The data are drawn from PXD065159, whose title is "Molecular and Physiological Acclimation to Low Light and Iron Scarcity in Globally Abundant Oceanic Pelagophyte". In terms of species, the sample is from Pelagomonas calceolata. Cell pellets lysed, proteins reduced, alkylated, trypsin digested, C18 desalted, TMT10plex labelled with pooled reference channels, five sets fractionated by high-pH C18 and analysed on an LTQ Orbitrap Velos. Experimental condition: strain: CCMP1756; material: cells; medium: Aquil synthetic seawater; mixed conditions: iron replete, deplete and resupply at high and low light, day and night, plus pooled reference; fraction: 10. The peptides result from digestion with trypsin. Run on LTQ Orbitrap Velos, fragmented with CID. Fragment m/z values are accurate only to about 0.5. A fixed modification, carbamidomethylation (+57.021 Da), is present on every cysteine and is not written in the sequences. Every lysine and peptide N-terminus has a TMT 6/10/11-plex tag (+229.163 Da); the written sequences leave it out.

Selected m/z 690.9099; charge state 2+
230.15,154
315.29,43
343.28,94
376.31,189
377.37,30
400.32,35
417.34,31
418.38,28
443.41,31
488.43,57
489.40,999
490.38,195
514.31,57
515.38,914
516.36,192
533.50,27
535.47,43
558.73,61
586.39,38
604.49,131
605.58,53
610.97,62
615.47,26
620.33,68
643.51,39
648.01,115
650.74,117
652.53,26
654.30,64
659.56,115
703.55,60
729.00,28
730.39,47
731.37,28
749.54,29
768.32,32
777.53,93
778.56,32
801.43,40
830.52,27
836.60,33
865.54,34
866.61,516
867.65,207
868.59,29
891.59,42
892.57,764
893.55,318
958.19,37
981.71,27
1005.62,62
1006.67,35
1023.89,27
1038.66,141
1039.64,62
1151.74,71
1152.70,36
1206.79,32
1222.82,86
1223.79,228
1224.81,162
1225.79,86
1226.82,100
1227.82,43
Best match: LGDYVDIK
Confidence: 0.99
PTMs: only the fixed ones | Molecular formula: C58[13C]8H107N11[15N]2O18 | Calculated monoisotopic mass: 1379.8066 Da | Cleavages seen: 7 of 7 | Species: Pelagomonas calceolata | Measured neutral mass: 1379.805 Da | Order not shown by the fragments: none
Matched peaks: 315.29 [a1]; 343.28 [b1]; 376.31 [y1]; 377.37 [y1 M+1]; 400.32 [b2]; 489.40 [y2]; 490.38 [y2 M+1]; 515.38 [b3]; 516.36 [b3 M+1]; 586.39 [y3-H2O]; 604.49 [y3]; 605.58 [y3 M+1]; 703.55 [y4]; 749.54 [a5]; 777.53 [b5]; 778.56 [b5 M+1]; 866.61 [y5]; 867.65 [y5 M+1]; 892.57 [b6]; 893.55 [b6 M+1]; 981.71 [y6]; 1005.62 [b7]; 1006.67 [b7 M+1]; 1038.66 [y7]; 1039.64 [y7 M+1]